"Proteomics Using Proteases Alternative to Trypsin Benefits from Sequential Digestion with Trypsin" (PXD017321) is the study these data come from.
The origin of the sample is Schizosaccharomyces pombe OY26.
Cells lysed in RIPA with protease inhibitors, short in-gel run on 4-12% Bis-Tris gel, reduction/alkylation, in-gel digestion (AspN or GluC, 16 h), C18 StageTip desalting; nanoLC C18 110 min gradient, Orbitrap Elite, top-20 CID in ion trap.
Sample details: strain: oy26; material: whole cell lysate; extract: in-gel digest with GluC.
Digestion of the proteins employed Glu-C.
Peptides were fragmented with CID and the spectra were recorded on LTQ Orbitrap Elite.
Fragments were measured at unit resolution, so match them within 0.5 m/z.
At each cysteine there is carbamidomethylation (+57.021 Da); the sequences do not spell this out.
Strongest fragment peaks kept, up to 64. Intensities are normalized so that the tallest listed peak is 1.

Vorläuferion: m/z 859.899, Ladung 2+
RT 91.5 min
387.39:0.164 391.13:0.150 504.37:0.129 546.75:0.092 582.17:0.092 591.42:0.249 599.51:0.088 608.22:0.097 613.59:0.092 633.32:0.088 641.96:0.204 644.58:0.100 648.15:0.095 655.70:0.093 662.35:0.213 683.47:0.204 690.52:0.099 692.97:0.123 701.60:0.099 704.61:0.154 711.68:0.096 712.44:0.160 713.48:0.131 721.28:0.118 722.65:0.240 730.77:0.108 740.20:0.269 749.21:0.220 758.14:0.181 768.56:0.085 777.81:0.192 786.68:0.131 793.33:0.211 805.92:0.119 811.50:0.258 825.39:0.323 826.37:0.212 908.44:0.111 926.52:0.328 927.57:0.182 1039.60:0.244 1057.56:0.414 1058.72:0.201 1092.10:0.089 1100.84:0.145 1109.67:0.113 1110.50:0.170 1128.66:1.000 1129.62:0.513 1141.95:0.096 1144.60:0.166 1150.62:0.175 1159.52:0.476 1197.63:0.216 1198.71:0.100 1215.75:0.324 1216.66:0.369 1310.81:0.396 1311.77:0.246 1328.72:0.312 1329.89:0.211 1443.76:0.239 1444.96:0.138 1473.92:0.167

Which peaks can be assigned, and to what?
391.13: y4
504.37: y5 +I
591.42: y6 +S
662.35: y7 +A
793.33: y8 +M
1144.60: y11 +HLT
712.44: b7
825.39: b8 +L
926.52: b9 +T
1057.56: b10 +M
1128.66: b11 +A
1215.75: b12 +S
1328.72: b13 +I
1443.76: b14 +D
908.44: b9-H2O
1039.60: b10-H2O
1110.50: b11-H2O
1197.63: b12-H2O
826.37: b8 isotope
927.57: b9 isotope
1058.72: b10 isotope
1129.62: b11 isotope
1198.71: b12-H2O isotope
1329.89: b13 isotope

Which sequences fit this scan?
STDASIHLTMASIDAGE, confident

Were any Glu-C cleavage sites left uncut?
Missed cleavages: none.